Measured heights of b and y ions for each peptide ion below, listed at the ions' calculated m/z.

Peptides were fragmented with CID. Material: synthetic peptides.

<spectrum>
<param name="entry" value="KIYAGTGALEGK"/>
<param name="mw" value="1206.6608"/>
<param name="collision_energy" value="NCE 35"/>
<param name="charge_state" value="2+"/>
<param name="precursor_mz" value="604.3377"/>
<peaks>
<ion mz="204.134" ab="6" label="y2"/>
<ion mz="242.186" ab="8" label="b2"/>
<ion mz="333.177" ab="4" label="y3"/>
<ion mz="346.192" ab="1" label="b7(2+)"/>
<ion mz="366.698" ab="1" label="y8(2+)"/>
<ion mz="402.217" ab="1" label="y9(2+)"/>
<ion mz="405.250" ab="6" label="b3"/>
<ion mz="438.253" ab="1" label="b9(2+)"/>
<ion mz="446.261" ab="3" label="y4"/>
<ion mz="476.287" ab="13" label="b4"/>
<ion mz="483.748" ab="1" label="y10(2+)"/>
<ion mz="517.298" ab="3" label="y5"/>
<ion mz="531.285" ab="1" label="b11(2+)"/>
<ion mz="533.308" ab="3" label="b5"/>
<ion mz="540.290" ab="2" label="y11(2+)"/>
<ion mz="574.320" ab="11" label="y6"/>
<ion mz="634.356" ab="3" label="b6"/>
<ion mz="675.367" ab="8" label="y7"/>
<ion mz="691.377" ab="1" label="b7"/>
<ion mz="732.389" ab="40" label="y8"/>
<ion mz="762.414" ab="3" label="b8"/>
<ion mz="803.426" ab="35" label="y9"/>
<ion mz="875.499" ab="6" label="b9"/>
<ion mz="966.489" ab="100" label="y10"/>
<ion mz="1004.541" ab="15" label="b10"/>
<ion mz="1061.563" ab="5" label="b11"/>
<ion mz="1079.573" ab="44" label="y11"/>
</peaks>
</spectrum>

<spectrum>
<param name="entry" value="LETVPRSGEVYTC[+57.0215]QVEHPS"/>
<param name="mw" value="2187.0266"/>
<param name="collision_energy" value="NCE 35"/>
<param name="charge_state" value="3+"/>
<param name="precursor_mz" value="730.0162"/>
<peaks>
<ion mz="203.103" ab="1" label="y2"/>
<ion mz="235.106" ab="2" label="y4(2+)"/>
<ion mz="243.134" ab="5" label="b2"/>
<ion mz="340.162" ab="9" label="y3"/>
<ion mz="344.182" ab="2" label="b3"/>
<ion mz="348.669" ab="1" label="y6(2+)"/>
<ion mz="348.706" ab="1" label="b6(2+)"/>
<ion mz="392.222" ab="1" label="b7(2+)"/>
<ion mz="428.685" ab="3" label="y7(2+)"/>
<ion mz="443.250" ab="3" label="b4"/>
<ion mz="469.204" ab="10" label="y4"/>
<ion mz="479.208" ab="11" label="y8(2+)"/>
<ion mz="485.254" ab="2" label="b9(2+)"/>
<ion mz="534.788" ab="4" label="b10(2+)"/>
<ion mz="540.303" ab="2" label="b5"/>
<ion mz="560.740" ab="9" label="y9(2+)"/>
<ion mz="568.273" ab="11" label="y5"/>
<ion mz="610.274" ab="3" label="y10(2+)"/>
<ion mz="616.320" ab="6" label="b11(2+)"/>
<ion mz="666.843" ab="7" label="b12(2+)"/>
<ion mz="696.331" ab="9" label="y6"/>
<ion mz="696.404" ab="9" label="b6"/>
<ion mz="703.306" ab="1" label="y12(2+)"/>
<ion mz="746.822" ab="2" label="y13(2+)"/>
<ion mz="746.859" ab="2" label="b13(2+)"/>
<ion mz="783.436" ab="1" label="b7"/>
<ion mz="810.888" ab="7" label="b14(2+)"/>
<ion mz="824.873" ab="1" label="y14(2+)"/>
<ion mz="840.457" ab="1" label="b8"/>
<ion mz="856.362" ab="16" label="y7"/>
<ion mz="860.422" ab="22" label="b15(2+)"/>
<ion mz="873.399" ab="64" label="y15(2+)"/>
<ion mz="922.933" ab="10" label="y16(2+)"/>
<ion mz="924.943" ab="43" label="b16(2+)"/>
<ion mz="957.409" ab="18" label="y8"/>
<ion mz="969.500" ab="4" label="b9"/>
<ion mz="973.457" ab="100" label="y17(2+)"/>
<ion mz="993.473" ab="29" label="b17(2+)"/>
<ion mz="1037.979" ab="4" label="y18(2+)"/>
<ion mz="1068.568" ab="10" label="b10"/>
<ion mz="1120.473" ab="7" label="y9"/>
<ion mz="1219.541" ab="1" label="y10"/>
<ion mz="1231.632" ab="6" label="b11"/>
<ion mz="1332.679" ab="1" label="b12"/>
<ion mz="1348.584" ab="1" label="y11"/>
<ion mz="1492.637" ab="1" label="y13"/>
<ion mz="1492.710" ab="1" label="b13"/>
<ion mz="1848.880" ab="1" label="b16"/>
</peaks>
</spectrum>

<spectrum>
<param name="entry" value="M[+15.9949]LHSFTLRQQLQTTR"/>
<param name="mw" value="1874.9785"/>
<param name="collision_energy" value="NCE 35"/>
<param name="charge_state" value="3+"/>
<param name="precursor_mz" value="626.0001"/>
<peaks>
<ion mz="175.119" ab="1" label="y1"/>
<ion mz="189.111" ab="1" label="y3(2+)"/>
<ion mz="243.112" ab="1" label="b4(2+)"/>
<ion mz="253.140" ab="1" label="y4(2+)"/>
<ion mz="261.127" ab="2" label="b2"/>
<ion mz="276.167" ab="1" label="y2"/>
<ion mz="309.682" ab="1" label="y5(2+)"/>
<ion mz="316.647" ab="4" label="b5(2+)"/>
<ion mz="367.171" ab="1" label="b6(2+)"/>
<ion mz="373.711" ab="1" label="y6(2+)"/>
<ion mz="377.214" ab="1" label="y3"/>
<ion mz="398.186" ab="5" label="b3"/>
<ion mz="423.713" ab="1" label="b7(2+)"/>
<ion mz="437.741" ab="1" label="y7(2+)"/>
<ion mz="485.218" ab="2" label="b4"/>
<ion mz="505.273" ab="3" label="y4"/>
<ion mz="515.791" ab="5" label="y8(2+)"/>
<ion mz="565.792" ab="3" label="b9(2+)"/>
<ion mz="572.333" ab="4" label="y9(2+)"/>
<ion mz="618.357" ab="3" label="y5"/>
<ion mz="632.286" ab="1" label="b5"/>
<ion mz="686.364" ab="2" label="b11(2+)"/>
<ion mz="696.391" ab="31" label="y11(2+)"/>
<ion mz="733.334" ab="1" label="b6"/>
<ion mz="739.907" ab="100" label="y12(2+)"/>
<ion mz="746.416" ab="3" label="y6"/>
<ion mz="750.393" ab="3" label="b12(2+)"/>
<ion mz="800.917" ab="3" label="b13(2+)"/>
<ion mz="808.437" ab="81" label="y13(2+)"/>
<ion mz="846.418" ab="1" label="b7"/>
<ion mz="851.441" ab="1" label="b14(2+)"/>
<ion mz="864.979" ab="6" label="y14(2+)"/>
<ion mz="874.474" ab="3" label="y7"/>
<ion mz="1002.519" ab="1" label="b8"/>
<ion mz="1030.575" ab="1" label="y8"/>
<ion mz="1130.578" ab="1" label="b9"/>
<ion mz="1258.636" ab="1" label="b10"/>
<ion mz="1371.720" ab="1" label="b11"/>
<ion mz="1478.807" ab="1" label="y12"/>
<ion mz="1600.826" ab="1" label="b13"/>
</peaks>
</spectrum>

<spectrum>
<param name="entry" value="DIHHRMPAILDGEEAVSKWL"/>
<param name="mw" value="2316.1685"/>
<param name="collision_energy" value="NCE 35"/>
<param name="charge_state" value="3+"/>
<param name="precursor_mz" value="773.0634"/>
<peaks>
<ion mz="229.118" ab="1" label="b2"/>
<ion mz="252.122" ab="1" label="b4(2+)"/>
<ion mz="267.158" ab="1" label="y4(2+)"/>
<ion mz="318.181" ab="7" label="y2"/>
<ion mz="330.172" ab="1" label="b5(2+)"/>
<ion mz="352.211" ab="1" label="y6(2+)"/>
<ion mz="366.177" ab="2" label="b3"/>
<ion mz="395.693" ab="1" label="b6(2+)"/>
<ion mz="444.219" ab="1" label="b7(2+)"/>
<ion mz="446.276" ab="2" label="y3"/>
<ion mz="479.737" ab="5" label="b8(2+)"/>
<ion mz="481.253" ab="1" label="y8(2+)"/>
<ion mz="503.236" ab="1" label="b4"/>
<ion mz="533.308" ab="6" label="y4"/>
<ion mz="536.279" ab="10" label="b9(2+)"/>
<ion mz="567.277" ab="1" label="y10(2+)"/>
<ion mz="592.821" ab="10" label="b10(2+)"/>
<ion mz="623.819" ab="1" label="y11(2+)"/>
<ion mz="632.377" ab="4" label="y5"/>
<ion mz="650.335" ab="23" label="b11(2+)"/>
<ion mz="659.337" ab="7" label="b5"/>
<ion mz="678.846" ab="5" label="b12(2+)"/>
<ion mz="680.361" ab="4" label="y12(2+)"/>
<ion mz="703.414" ab="5" label="y6"/>
<ion mz="715.880" ab="7" label="y13(2+)"/>
<ion mz="743.367" ab="13" label="b13(2+)"/>
<ion mz="764.406" ab="8" label="y14(2+)"/>
<ion mz="790.378" ab="4" label="b6"/>
<ion mz="807.888" ab="13" label="b14(2+)"/>
<ion mz="829.927" ab="2" label="y15(2+)"/>
<ion mz="832.456" ab="4" label="y7"/>
<ion mz="843.407" ab="19" label="b15(2+)"/>
<ion mz="887.430" ab="3" label="b7"/>
<ion mz="892.941" ab="33" label="b16(2+)"/>
<ion mz="907.977" ab="4" label="y16(2+)"/>
<ion mz="936.457" ab="14" label="b17(2+)"/>
<ion mz="958.468" ab="2" label="b8"/>
<ion mz="961.499" ab="2" label="y8"/>
<ion mz="976.507" ab="8" label="y17(2+)"/>
<ion mz="1000.505" ab="100" label="b18(2+)"/>
<ion mz="1018.520" ab="8" label="y9"/>
<ion mz="1045.036" ab="4" label="y18(2+)"/>
<ion mz="1071.552" ab="3" label="b9"/>
<ion mz="1093.544" ab="9" label="b19(2+)"/>
<ion mz="1101.578" ab="1" label="y19(2+)"/>
<ion mz="1133.547" ab="4" label="y10"/>
<ion mz="1184.636" ab="1" label="b10"/>
<ion mz="1246.631" ab="2" label="y11"/>
<ion mz="1299.663" ab="3" label="b11"/>
<ion mz="1356.684" ab="1" label="b12"/>
<ion mz="1359.715" ab="1" label="y12"/>
<ion mz="1430.753" ab="1" label="y13"/>
<ion mz="1485.727" ab="1" label="b13"/>
<ion mz="1527.805" ab="1" label="y14"/>
<ion mz="1685.806" ab="1" label="b15"/>
<ion mz="1784.875" ab="1" label="b16"/>
<ion mz="1871.907" ab="1" label="b17"/>
</peaks>
</spectrum>

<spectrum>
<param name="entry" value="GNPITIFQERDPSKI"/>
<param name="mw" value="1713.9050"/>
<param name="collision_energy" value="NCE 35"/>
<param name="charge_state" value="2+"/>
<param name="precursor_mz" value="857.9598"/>
<peaks>
<ion mz="260.197" ab="3" label="y2"/>
<ion mz="269.124" ab="2" label="b3"/>
<ion mz="347.229" ab="4" label="y3"/>
<ion mz="382.208" ab="5" label="b4"/>
<ion mz="444.282" ab="43" label="y4"/>
<ion mz="483.256" ab="5" label="b5"/>
<ion mz="486.759" ab="1" label="y8(2+)"/>
<ion mz="559.309" ab="9" label="y5"/>
<ion mz="560.293" ab="5" label="y9(2+)"/>
<ion mz="596.340" ab="6" label="b6"/>
<ion mz="616.835" ab="2" label="y10(2+)"/>
<ion mz="636.323" ab="1" label="b11(2+)"/>
<ion mz="667.359" ab="8" label="y11(2+)"/>
<ion mz="715.410" ab="21" label="y6"/>
<ion mz="723.901" ab="2" label="y12(2+)"/>
<ion mz="728.365" ab="4" label="b13(2+)"/>
<ion mz="743.409" ab="12" label="b7"/>
<ion mz="772.428" ab="82" label="y13(2+)"/>
<ion mz="792.412" ab="19" label="b14(2+)"/>
<ion mz="829.449" ab="17" label="y14(2+)"/>
<ion mz="844.452" ab="9" label="y7"/>
<ion mz="871.467" ab="2" label="b8"/>
<ion mz="972.511" ab="15" label="y8"/>
<ion mz="1000.510" ab="5" label="b9"/>
<ion mz="1119.579" ab="49" label="y9"/>
<ion mz="1156.611" ab="11" label="b10"/>
<ion mz="1232.663" ab="16" label="y10"/>
<ion mz="1271.638" ab="100" label="b11"/>
<ion mz="1333.711" ab="23" label="y11"/>
<ion mz="1455.723" ab="10" label="b13"/>
<ion mz="1583.818" ab="1" label="b14"/>
</peaks>
</spectrum>

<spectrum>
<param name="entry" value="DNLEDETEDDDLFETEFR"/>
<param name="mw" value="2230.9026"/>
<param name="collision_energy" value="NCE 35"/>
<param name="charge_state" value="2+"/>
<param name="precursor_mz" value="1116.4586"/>
<peaks>
<ion mz="322.187" ab="6" label="y2"/>
<ion mz="343.161" ab="2" label="b3"/>
<ion mz="451.230" ab="14" label="y3"/>
<ion mz="472.204" ab="7" label="b4"/>
<ion mz="552.278" ab="46" label="y4"/>
<ion mz="586.267" ab="1" label="y9(2+)"/>
<ion mz="587.231" ab="8" label="b5"/>
<ion mz="681.320" ab="83" label="y5"/>
<ion mz="708.302" ab="1" label="y11(2+)"/>
<ion mz="716.273" ab="11" label="b6"/>
<ion mz="758.826" ab="2" label="y12(2+)"/>
<ion mz="817.321" ab="10" label="b7"/>
<ion mz="823.347" ab="1" label="y13(2+)"/>
<ion mz="828.389" ab="100" label="y6"/>
<ion mz="941.473" ab="30" label="y7"/>
<ion mz="946.364" ab="11" label="b8"/>
<ion mz="1001.924" ab="18" label="y16(2+)"/>
<ion mz="1056.500" ab="23" label="y8"/>
<ion mz="1061.391" ab="12" label="b9"/>
<ion mz="1171.527" ab="27" label="y9"/>
<ion mz="1176.417" ab="10" label="b10"/>
<ion mz="1286.554" ab="72" label="y10"/>
<ion mz="1291.444" ab="16" label="b11"/>
<ion mz="1404.529" ab="31" label="b12"/>
<ion mz="1415.596" ab="44" label="y11"/>
<ion mz="1516.644" ab="58" label="y12"/>
<ion mz="1551.597" ab="27" label="b13"/>
<ion mz="1645.686" ab="14" label="y13"/>
<ion mz="1680.640" ab="23" label="b14"/>
<ion mz="1760.713" ab="25" label="y14"/>
<ion mz="1781.687" ab="9" label="b15"/>
<ion mz="1889.756" ab="7" label="y15"/>
<ion mz="1910.730" ab="6" label="b16"/>
</peaks>
</spectrum>

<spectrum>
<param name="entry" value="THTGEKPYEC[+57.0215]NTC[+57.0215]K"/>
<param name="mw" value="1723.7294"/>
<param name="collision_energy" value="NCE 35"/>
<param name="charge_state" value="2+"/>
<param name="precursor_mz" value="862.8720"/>
<peaks>
<ion mz="307.143" ab="9" label="y2"/>
<ion mz="340.162" ab="12" label="b3"/>
<ion mz="376.190" ab="5" label="b7(2+)"/>
<ion mz="526.226" ab="16" label="b5"/>
<ion mz="536.215" ab="1" label="y8(2+)"/>
<ion mz="600.263" ab="3" label="y9(2+)"/>
<ion mz="602.259" ab="2" label="b10(2+)"/>
<ion mz="654.321" ab="26" label="b6"/>
<ion mz="682.265" ab="19" label="y5"/>
<ion mz="709.804" ab="2" label="b12(2+)"/>
<ion mz="743.819" ab="21" label="y12(2+)"/>
<ion mz="789.819" ab="13" label="b13(2+)"/>
<ion mz="811.307" ab="6" label="y6"/>
<ion mz="812.348" ab="5" label="y13(2+)"/>
<ion mz="914.437" ab="5" label="b8"/>
<ion mz="1043.479" ab="7" label="b9"/>
<ion mz="1071.423" ab="100" label="y8"/>
<ion mz="1199.518" ab="29" label="y9"/>
<ion mz="1203.510" ab="11" label="b10"/>
<ion mz="1317.553" ab="3" label="b11"/>
<ion mz="1328.561" ab="4" label="y10"/>
<ion mz="1385.582" ab="14" label="y11"/>
<ion mz="1418.600" ab="4" label="b12"/>
<ion mz="1486.630" ab="16" label="y12"/>
</peaks>
</spectrum>

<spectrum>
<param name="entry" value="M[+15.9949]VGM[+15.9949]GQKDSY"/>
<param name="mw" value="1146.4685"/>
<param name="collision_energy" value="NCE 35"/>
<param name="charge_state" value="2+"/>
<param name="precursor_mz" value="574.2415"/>
<peaks>
<ion mz="182.081" ab="9" label="y1"/>
<ion mz="247.111" ab="23" label="b2"/>
<ion mz="269.113" ab="21" label="y2"/>
<ion mz="304.133" ab="7" label="b3"/>
<ion mz="382.675" ab="3" label="b7(2+)"/>
<ion mz="384.140" ab="8" label="y3"/>
<ion mz="422.679" ab="4" label="y7(2+)"/>
<ion mz="440.189" ab="10" label="b8(2+)"/>
<ion mz="451.168" ab="9" label="b4"/>
<ion mz="451.190" ab="9" label="y8(2+)"/>
<ion mz="483.705" ab="100" label="b9(2+)"/>
<ion mz="508.189" ab="24" label="b5"/>
<ion mz="512.235" ab="33" label="y4"/>
<ion mz="636.248" ab="16" label="b6"/>
<ion mz="640.294" ab="9" label="y5"/>
<ion mz="697.315" ab="13" label="y6"/>
<ion mz="764.343" ab="9" label="b7"/>
<ion mz="844.351" ab="9" label="y7"/>
<ion mz="879.370" ab="42" label="b8"/>
<ion mz="901.372" ab="46" label="y8"/>
<ion mz="966.402" ab="22" label="b9"/>
</peaks>
</spectrum>

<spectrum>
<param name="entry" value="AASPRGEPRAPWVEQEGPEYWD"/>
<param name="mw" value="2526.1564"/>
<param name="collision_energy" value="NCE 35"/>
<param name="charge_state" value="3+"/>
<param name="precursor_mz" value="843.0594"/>
<peaks>
<ion mz="320.124" ab="4" label="y2"/>
<ion mz="327.166" ab="1" label="b4"/>
<ion mz="335.169" ab="1" label="b7(2+)"/>
<ion mz="461.746" ab="2" label="b9(2+)"/>
<ion mz="483.187" ab="4" label="y3"/>
<ion mz="483.267" ab="4" label="b5"/>
<ion mz="497.265" ab="2" label="b10(2+)"/>
<ion mz="540.289" ab="1" label="b6"/>
<ion mz="545.791" ab="1" label="b11(2+)"/>
<ion mz="612.230" ab="1" label="y4"/>
<ion mz="638.831" ab="8" label="b12(2+)"/>
<ion mz="669.331" ab="3" label="b7"/>
<ion mz="688.365" ab="17" label="b13(2+)"/>
<ion mz="709.283" ab="5" label="y5"/>
<ion mz="752.886" ab="13" label="b14(2+)"/>
<ion mz="766.304" ab="8" label="y6"/>
<ion mz="766.384" ab="8" label="b8"/>
<ion mz="816.916" ab="6" label="b15(2+)"/>
<ion mz="881.397" ab="28" label="y14(2+)"/>
<ion mz="881.437" ab="28" label="b16(2+)"/>
<ion mz="895.347" ab="4" label="y7"/>
<ion mz="909.948" ab="18" label="b17(2+)"/>
<ion mz="922.485" ab="1" label="b9"/>
<ion mz="929.923" ab="3" label="y15(2+)"/>
<ion mz="958.474" ab="1" label="b18(2+)"/>
<ion mz="993.522" ab="1" label="b10"/>
<ion mz="1022.955" ab="45" label="y17(2+)"/>
<ion mz="1022.995" ab="45" label="b19(2+)"/>
<ion mz="1023.405" ab="45" label="y8"/>
<ion mz="1090.575" ab="1" label="b11"/>
<ion mz="1104.527" ab="100" label="b20(2+)"/>
<ion mz="1149.532" ab="1" label="y19(2+)"/>
<ion mz="1152.448" ab="4" label="y9"/>
<ion mz="1193.048" ab="1" label="y20(2+)"/>
<ion mz="1197.567" ab="2" label="b21(2+)"/>
<ion mz="1228.567" ab="1" label="y21(2+)"/>
<ion mz="1251.516" ab="2" label="y10"/>
<ion mz="1276.655" ab="1" label="b12"/>
<ion mz="1375.723" ab="1" label="b13"/>
<ion mz="1437.596" ab="1" label="y11"/>
<ion mz="1534.649" ab="1" label="y12"/>
<ion mz="1605.686" ab="1" label="y13"/>
</peaks>
</spectrum>

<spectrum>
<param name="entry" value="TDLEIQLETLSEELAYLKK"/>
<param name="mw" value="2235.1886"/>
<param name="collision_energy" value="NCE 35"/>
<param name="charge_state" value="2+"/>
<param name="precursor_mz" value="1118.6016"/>
<peaks>
<ion mz="330.166" ab="3" label="b3"/>
<ion mz="388.292" ab="8" label="y3"/>
<ion mz="459.209" ab="17" label="b4"/>
<ion mz="551.355" ab="24" label="y4"/>
<ion mz="572.293" ab="15" label="b5"/>
<ion mz="597.342" ab="2" label="y10(2+)"/>
<ion mz="622.392" ab="17" label="y5"/>
<ion mz="700.351" ab="14" label="b6"/>
<ion mz="712.388" ab="4" label="y12(2+)"/>
<ion mz="735.476" ab="17" label="y6"/>
<ion mz="813.435" ab="21" label="b7"/>
<ion mz="832.959" ab="14" label="y14(2+)"/>
<ion mz="864.519" ab="22" label="y7"/>
<ion mz="889.501" ab="37" label="y15(2+)"/>
<ion mz="942.478" ab="17" label="b8"/>
<ion mz="954.022" ab="12" label="y16(2+)"/>
<ion mz="993.562" ab="22" label="y8"/>
<ion mz="1010.564" ab="61" label="y17(2+)"/>
<ion mz="1043.526" ab="17" label="b9"/>
<ion mz="1045.549" ab="5" label="b18(2+)"/>
<ion mz="1068.078" ab="3" label="y18(2+)"/>
<ion mz="1080.594" ab="100" label="y9"/>
<ion mz="1156.610" ab="10" label="b10"/>
<ion mz="1193.678" ab="35" label="y10"/>
<ion mz="1243.642" ab="5" label="b11"/>
<ion mz="1294.725" ab="71" label="y11"/>
<ion mz="1372.684" ab="3" label="b12"/>
<ion mz="1423.768" ab="80" label="y12"/>
<ion mz="1501.727" ab="6" label="b13"/>
<ion mz="1536.852" ab="57" label="y13"/>
<ion mz="1614.811" ab="3" label="b14"/>
<ion mz="1664.911" ab="39" label="y14"/>
<ion mz="1685.848" ab="7" label="b15"/>
<ion mz="1777.995" ab="8" label="y15"/>
<ion mz="1848.911" ab="5" label="b16"/>
<ion mz="1907.037" ab="1" label="y16"/>
<ion mz="1961.995" ab="2" label="b17"/>
</peaks>
</spectrum>

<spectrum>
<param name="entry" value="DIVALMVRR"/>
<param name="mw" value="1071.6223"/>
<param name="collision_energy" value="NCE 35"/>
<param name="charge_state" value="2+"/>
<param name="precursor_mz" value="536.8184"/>
<peaks>
<ion mz="175.119" ab="36" label="y1"/>
<ion mz="229.118" ab="17" label="b2"/>
<ion mz="281.168" ab="2" label="y4(2+)"/>
<ion mz="328.187" ab="12" label="b3"/>
<ion mz="331.220" ab="3" label="y2"/>
<ion mz="337.710" ab="6" label="y5(2+)"/>
<ion mz="373.229" ab="11" label="y6(2+)"/>
<ion mz="399.224" ab="14" label="b4"/>
<ion mz="422.763" ab="23" label="y7(2+)"/>
<ion mz="430.288" ab="6" label="y3"/>
<ion mz="449.763" ab="44" label="b8(2+)"/>
<ion mz="479.305" ab="100" label="y8(2+)"/>
<ion mz="512.308" ab="10" label="b5"/>
<ion mz="561.329" ab="9" label="y4"/>
<ion mz="643.348" ab="1" label="b6"/>
<ion mz="674.413" ab="6" label="y5"/>
<ion mz="742.417" ab="1" label="b7"/>
<ion mz="745.450" ab="8" label="y6"/>
<ion mz="844.519" ab="5" label="y7"/>
<ion mz="898.518" ab="68" label="b8"/>
<ion mz="957.603" ab="1" label="y8"/>
</peaks>
</spectrum>

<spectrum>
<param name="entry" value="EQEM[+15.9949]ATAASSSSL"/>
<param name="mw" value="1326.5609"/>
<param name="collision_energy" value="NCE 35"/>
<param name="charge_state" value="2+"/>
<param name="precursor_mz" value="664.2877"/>
<peaks>
<ion mz="219.134" ab="7" label="y2"/>
<ion mz="258.108" ab="1" label="b2"/>
<ion mz="306.166" ab="7" label="y3"/>
<ion mz="387.151" ab="2" label="b3"/>
<ion mz="393.198" ab="19" label="y4"/>
<ion mz="480.230" ab="76" label="y5"/>
<ion mz="534.186" ab="9" label="b4"/>
<ion mz="551.267" ab="47" label="y6"/>
<ion mz="605.224" ab="22" label="b5"/>
<ion mz="622.304" ab="56" label="y7"/>
<ion mz="706.271" ab="47" label="b6"/>
<ion mz="723.352" ab="25" label="y8"/>
<ion mz="777.308" ab="40" label="b7"/>
<ion mz="794.389" ab="9" label="y9"/>
<ion mz="848.345" ab="100" label="b8"/>
<ion mz="935.378" ab="47" label="b9"/>
<ion mz="941.424" ab="5" label="y10"/>
<ion mz="1022.410" ab="11" label="b10"/>
<ion mz="1070.467" ab="1" label="y11"/>
<ion mz="1109.442" ab="13" label="b11"/>
<ion mz="1196.474" ab="2" label="b12"/>
<ion mz="1198.526" ab="1" label="y12"/>
</peaks>
</spectrum>

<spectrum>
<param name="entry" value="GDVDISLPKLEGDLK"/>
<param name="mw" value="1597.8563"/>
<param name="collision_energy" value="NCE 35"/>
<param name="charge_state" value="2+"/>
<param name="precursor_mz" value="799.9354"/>
<peaks>
<ion mz="260.197" ab="13" label="y2"/>
<ion mz="272.124" ab="1" label="b3"/>
<ion mz="375.224" ab="1" label="y3"/>
<ion mz="387.151" ab="10" label="b4"/>
<ion mz="432.245" ab="6" label="y4"/>
<ion mz="450.263" ab="2" label="y8(2+)"/>
<ion mz="463.253" ab="1" label="b9(2+)"/>
<ion mz="500.235" ab="11" label="b5"/>
<ion mz="506.806" ab="1" label="y9(2+)"/>
<ion mz="550.322" ab="4" label="y10(2+)"/>
<ion mz="561.288" ab="5" label="y5"/>
<ion mz="584.316" ab="1" label="b11(2+)"/>
<ion mz="587.267" ab="6" label="b6"/>
<ion mz="606.864" ab="26" label="y11(2+)"/>
<ion mz="612.827" ab="1" label="b12(2+)"/>
<ion mz="664.377" ab="13" label="y12(2+)"/>
<ion mz="670.341" ab="2" label="b13(2+)"/>
<ion mz="674.372" ab="7" label="y6"/>
<ion mz="700.351" ab="11" label="b7"/>
<ion mz="713.911" ab="54" label="y13(2+)"/>
<ion mz="726.883" ab="2" label="b14(2+)"/>
<ion mz="771.425" ab="6" label="y14(2+)"/>
<ion mz="802.467" ab="1" label="y7"/>
<ion mz="899.520" ab="100" label="y8"/>
<ion mz="925.499" ab="1" label="b9"/>
<ion mz="1012.604" ab="20" label="y9"/>
<ion mz="1038.583" ab="4" label="b10"/>
<ion mz="1099.636" ab="70" label="y10"/>
<ion mz="1167.626" ab="13" label="b11"/>
<ion mz="1212.720" ab="7" label="y11"/>
<ion mz="1224.647" ab="1" label="b12"/>
<ion mz="1327.747" ab="4" label="y12"/>
<ion mz="1339.674" ab="46" label="b13"/>
<ion mz="1426.815" ab="1" label="y13"/>
<ion mz="1452.758" ab="6" label="b14"/>
</peaks>
</spectrum>

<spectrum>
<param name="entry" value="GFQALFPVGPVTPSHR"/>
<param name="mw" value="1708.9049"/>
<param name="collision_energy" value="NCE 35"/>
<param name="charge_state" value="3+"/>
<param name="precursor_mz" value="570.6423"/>
<peaks>
<ion mz="175.119" ab="1" label="y1"/>
<ion mz="200.109" ab="1" label="y3(2+)"/>
<ion mz="205.097" ab="3" label="b2"/>
<ion mz="248.635" ab="1" label="y4(2+)"/>
<ion mz="299.159" ab="1" label="y5(2+)"/>
<ion mz="312.178" ab="1" label="y2"/>
<ion mz="333.156" ab="9" label="b3"/>
<ion mz="348.693" ab="1" label="y6(2+)"/>
<ion mz="397.219" ab="1" label="y7(2+)"/>
<ion mz="399.210" ab="1" label="y3"/>
<ion mz="404.193" ab="14" label="b4"/>
<ion mz="425.730" ab="4" label="y8(2+)"/>
<ion mz="475.264" ab="2" label="y9(2+)"/>
<ion mz="517.277" ab="33" label="b5"/>
<ion mz="523.791" ab="31" label="y10(2+)"/>
<ion mz="597.310" ab="100" label="y5"/>
<ion mz="597.325" ab="100" label="y11(2+)"/>
<ion mz="653.867" ab="46" label="y12(2+)"/>
<ion mz="664.345" ab="9" label="b6"/>
<ion mz="689.385" ab="68" label="y13(2+)"/>
<ion mz="753.415" ab="22" label="y14(2+)"/>
<ion mz="761.398" ab="1" label="b7"/>
<ion mz="768.404" ab="1" label="b15(2+)"/>
<ion mz="793.432" ab="1" label="y7"/>
<ion mz="826.949" ab="1" label="y15(2+)"/>
<ion mz="850.453" ab="1" label="y8"/>
<ion mz="860.466" ab="2" label="b8"/>
<ion mz="917.488" ab="1" label="b9"/>
<ion mz="949.521" ab="1" label="y9"/>
<ion mz="1014.541" ab="1" label="b10"/>
<ion mz="1046.574" ab="1" label="y10"/>
<ion mz="1214.657" ab="1" label="b12"/>
</peaks>
</spectrum>